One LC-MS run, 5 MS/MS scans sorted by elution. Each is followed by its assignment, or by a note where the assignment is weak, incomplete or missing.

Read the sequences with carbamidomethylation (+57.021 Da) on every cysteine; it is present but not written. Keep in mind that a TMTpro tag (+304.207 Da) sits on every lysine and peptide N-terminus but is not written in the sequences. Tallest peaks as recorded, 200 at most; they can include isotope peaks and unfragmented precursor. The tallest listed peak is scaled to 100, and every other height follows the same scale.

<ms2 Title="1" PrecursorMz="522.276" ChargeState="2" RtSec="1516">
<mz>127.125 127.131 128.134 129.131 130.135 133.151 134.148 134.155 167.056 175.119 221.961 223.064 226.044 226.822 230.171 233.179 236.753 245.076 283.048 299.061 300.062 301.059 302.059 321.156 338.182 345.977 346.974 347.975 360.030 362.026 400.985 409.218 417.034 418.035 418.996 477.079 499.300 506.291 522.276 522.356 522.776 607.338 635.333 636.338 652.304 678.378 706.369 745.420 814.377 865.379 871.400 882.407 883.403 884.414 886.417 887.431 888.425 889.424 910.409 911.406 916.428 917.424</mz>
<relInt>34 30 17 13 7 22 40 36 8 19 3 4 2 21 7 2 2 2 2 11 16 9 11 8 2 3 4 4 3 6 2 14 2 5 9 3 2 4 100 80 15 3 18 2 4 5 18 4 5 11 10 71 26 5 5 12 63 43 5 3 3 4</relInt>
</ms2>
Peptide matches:
- SGGEAYR - likely
Measured neutral mass: 1042.537 Da
Fragment annotation: 127.125 reporter ion, 127.131 reporter ion, 128.134 reporter ion, 129.131 reporter ion, 130.135 reporter ion, 133.151 reporter ion, 134.148 reporter ion, 134.155 reporter ion, 175.119 y1, 321.156 y2-NH3, 338.182 y2, 409.218 y3, 506.291 b3, 522.276 parent^2+, 522.776 parent^2+ M+1, 607.338 a4, 635.333 b4, 636.338 b4 M+1, 652.304 y6, 678.378 a5, 706.369 b5

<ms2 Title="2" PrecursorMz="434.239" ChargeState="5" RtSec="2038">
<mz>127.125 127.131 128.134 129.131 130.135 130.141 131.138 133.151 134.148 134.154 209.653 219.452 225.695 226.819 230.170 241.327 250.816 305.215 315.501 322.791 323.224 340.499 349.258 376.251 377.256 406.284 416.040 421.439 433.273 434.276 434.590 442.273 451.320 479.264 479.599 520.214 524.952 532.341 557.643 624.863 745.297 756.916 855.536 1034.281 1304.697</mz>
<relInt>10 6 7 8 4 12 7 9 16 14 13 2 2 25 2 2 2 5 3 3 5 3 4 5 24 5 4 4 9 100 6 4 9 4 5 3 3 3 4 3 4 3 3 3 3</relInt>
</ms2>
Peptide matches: not identified
Measured neutral mass: 2166.159 Da

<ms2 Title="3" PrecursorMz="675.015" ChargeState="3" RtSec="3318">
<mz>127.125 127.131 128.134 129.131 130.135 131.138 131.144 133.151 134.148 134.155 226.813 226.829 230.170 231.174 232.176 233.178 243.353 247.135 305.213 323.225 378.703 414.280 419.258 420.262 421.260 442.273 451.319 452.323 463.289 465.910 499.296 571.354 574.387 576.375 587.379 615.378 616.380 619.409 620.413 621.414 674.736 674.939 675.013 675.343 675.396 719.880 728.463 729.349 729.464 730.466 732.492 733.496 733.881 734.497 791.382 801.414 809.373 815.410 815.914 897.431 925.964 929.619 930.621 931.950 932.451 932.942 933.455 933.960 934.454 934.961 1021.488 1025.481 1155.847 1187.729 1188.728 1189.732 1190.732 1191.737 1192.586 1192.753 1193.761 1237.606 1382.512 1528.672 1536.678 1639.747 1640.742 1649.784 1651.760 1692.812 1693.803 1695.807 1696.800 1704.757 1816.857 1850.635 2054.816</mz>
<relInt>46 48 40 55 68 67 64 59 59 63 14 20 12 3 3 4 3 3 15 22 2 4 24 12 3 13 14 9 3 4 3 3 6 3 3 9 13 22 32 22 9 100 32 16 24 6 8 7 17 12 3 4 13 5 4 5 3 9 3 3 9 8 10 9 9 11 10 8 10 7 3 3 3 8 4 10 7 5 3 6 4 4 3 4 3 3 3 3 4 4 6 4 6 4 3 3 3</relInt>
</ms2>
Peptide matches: unassigned
Measured neutral mass: 2022.023 Da

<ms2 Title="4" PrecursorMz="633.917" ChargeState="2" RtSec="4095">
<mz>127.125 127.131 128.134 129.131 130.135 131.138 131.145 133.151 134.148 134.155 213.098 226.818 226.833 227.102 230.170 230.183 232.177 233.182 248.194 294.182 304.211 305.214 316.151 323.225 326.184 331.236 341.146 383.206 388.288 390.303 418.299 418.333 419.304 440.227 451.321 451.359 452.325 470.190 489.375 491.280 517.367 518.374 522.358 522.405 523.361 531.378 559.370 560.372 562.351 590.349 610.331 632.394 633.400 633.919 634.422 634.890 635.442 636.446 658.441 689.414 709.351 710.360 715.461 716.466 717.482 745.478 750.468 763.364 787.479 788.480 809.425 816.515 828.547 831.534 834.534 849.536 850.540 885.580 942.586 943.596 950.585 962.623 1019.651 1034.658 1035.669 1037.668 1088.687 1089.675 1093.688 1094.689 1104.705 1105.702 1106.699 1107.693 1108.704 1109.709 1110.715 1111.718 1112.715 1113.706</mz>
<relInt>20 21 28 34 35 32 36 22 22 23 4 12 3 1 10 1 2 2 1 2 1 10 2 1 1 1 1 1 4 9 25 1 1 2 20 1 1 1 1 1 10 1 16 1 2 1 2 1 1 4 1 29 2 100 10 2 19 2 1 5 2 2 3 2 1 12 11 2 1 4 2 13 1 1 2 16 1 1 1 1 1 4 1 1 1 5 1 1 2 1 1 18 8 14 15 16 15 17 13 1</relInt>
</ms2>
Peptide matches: no reliable match
Measured neutral mass: 1265.819 Da

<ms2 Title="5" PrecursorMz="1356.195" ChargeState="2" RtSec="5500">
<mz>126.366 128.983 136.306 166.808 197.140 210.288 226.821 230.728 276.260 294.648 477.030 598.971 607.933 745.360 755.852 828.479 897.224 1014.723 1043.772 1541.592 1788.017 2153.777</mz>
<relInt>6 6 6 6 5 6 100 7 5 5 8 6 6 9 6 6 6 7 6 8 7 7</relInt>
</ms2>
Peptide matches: no confident match
Measured neutral mass: 2710.375 Da

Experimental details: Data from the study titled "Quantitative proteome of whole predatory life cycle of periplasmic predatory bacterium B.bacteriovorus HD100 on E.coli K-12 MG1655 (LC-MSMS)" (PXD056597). The biological source of the sample is Bdellovibrio bacteriovorus HD100. Conditions of this sample: strain: HD100 and K-12 MG1655; material: cell pellet; genotype: wild type; medium: Ca/HEPES buffer. The digest was prepared with trypsin. Source instrument: Orbitrap Fusion Lumos.